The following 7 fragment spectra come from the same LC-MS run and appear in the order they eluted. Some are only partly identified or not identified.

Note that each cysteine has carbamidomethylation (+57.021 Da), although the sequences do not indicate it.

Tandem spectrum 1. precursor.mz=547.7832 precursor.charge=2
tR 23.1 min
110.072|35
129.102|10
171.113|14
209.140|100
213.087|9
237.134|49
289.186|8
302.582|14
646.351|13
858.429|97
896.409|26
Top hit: HVPDAEISAR, 60%
Measured neutral mass: 1093.552 Da
What each peak is:
110.072 → immonium H
209.140 → a2
213.087 → int(PD)
237.134 → b2
646.351 → y6
858.429 → y8

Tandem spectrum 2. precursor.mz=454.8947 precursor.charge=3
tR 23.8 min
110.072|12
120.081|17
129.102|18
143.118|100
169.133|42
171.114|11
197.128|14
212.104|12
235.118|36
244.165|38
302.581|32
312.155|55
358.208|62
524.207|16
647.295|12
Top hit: GIPVDPHSSDPNK, 90%
Mass error: +3.5 ppm
Measured neutral mass: 1361.662 Da
What each peak is:
110.072 → immonium H
129.102 → y1-H2O
143.118 → a2
169.133 → int(PV-CO)
171.114 → b2
197.128 → int(PV)
212.104 → int(PN)
235.118 → int(PH)
312.155 → int(PVD)
358.208 → y3
524.207 → int(PHSSD)
647.295 → y6

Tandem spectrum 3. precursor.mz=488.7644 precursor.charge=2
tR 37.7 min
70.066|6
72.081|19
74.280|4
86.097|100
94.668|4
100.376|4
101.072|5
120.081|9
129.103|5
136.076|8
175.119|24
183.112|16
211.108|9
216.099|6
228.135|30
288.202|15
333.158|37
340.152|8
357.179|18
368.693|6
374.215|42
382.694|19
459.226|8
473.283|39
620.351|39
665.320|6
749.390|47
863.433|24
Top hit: LNEIGQFR, 99%
Mass error: +0.5 ppm
Measured neutral mass: 975.514 Da
What each peak is:
86.097 → immonium L/I
101.072 → immonium Q
120.081 → immonium F
175.119 → y1
211.108 → b2-NH3
228.135 → b2
333.158 → int(GQF)
340.152 → b3-NH3
357.179 → b3
620.351 → y5
749.390 → y6
863.433 → y7

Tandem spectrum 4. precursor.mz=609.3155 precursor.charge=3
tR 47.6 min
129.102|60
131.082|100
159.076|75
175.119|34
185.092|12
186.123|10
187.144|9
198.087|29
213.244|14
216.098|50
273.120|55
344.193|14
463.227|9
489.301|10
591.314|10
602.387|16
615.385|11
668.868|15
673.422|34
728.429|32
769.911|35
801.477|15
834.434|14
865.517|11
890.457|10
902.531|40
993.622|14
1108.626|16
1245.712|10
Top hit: SAETTTTDRPTYILTR, 90%
Mass error: +1.6 ppm
Measured neutral mass: 1824.925 Da
What each peak is:
131.082 → a2
159.076 → b2
175.119 → y1
186.123 → y3-H2O++
668.868 → y11++
769.911 → y13++
834.434 → y14++
Looks chimeric with: GSATTQALAASIK (2+), giving b3 216.098, y5 489.301, y6 602.387, y7 673.422, y8 801.477, y9 902.531

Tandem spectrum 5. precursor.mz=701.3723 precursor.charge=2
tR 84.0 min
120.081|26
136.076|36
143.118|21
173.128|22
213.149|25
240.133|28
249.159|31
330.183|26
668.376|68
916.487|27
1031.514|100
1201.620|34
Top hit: VTGIDFTPEIGPR, 90%
Mass error: +0.0 ppm
Measured neutral mass: 1400.730 Da
What each peak is:
120.081 → immonium F
173.128 → a2
240.133 → b3-H2O
668.376 → y6
916.487 → y8
1031.514 → y9
1201.620 → y11

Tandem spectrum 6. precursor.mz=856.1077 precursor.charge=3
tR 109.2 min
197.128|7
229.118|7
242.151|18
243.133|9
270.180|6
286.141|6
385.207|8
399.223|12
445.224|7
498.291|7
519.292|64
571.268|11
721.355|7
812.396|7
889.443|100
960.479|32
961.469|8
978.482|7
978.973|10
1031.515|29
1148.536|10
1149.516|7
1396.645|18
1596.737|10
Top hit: IGVEVLPVYTVTFSNHTGYGAWR, 90%
Mass error: -0.1 ppm
Measured neutral mass: 2565.301 Da
What each peak is:
270.180 → b3
399.223 → b4
498.291 → b5
978.482 → y17++
1148.536 → y10
1396.645 → y12
1596.737 → y14

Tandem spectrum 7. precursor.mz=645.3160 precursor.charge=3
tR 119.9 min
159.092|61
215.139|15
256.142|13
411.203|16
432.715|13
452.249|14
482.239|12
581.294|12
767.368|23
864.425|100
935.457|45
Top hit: ELWAEADAIAPWEGTFK, 90%
Mass error: +0.2 ppm
Measured neutral mass: 1932.926 Da
What each peak is:
159.092 → immonium W
215.139 → a2
411.203 → b3-H2O
432.715 → y7++
452.249 → y4
482.239 → b4-H2O
581.294 → y5
767.368 → y6
864.425 → y7
935.457 → y8

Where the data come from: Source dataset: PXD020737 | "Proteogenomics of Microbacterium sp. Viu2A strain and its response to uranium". The material is from Microbacterium sp. Conditions of this sample: strain: Viu2A. Digestion of the proteins employed trypsin. Data were collected on Q Exactive HF.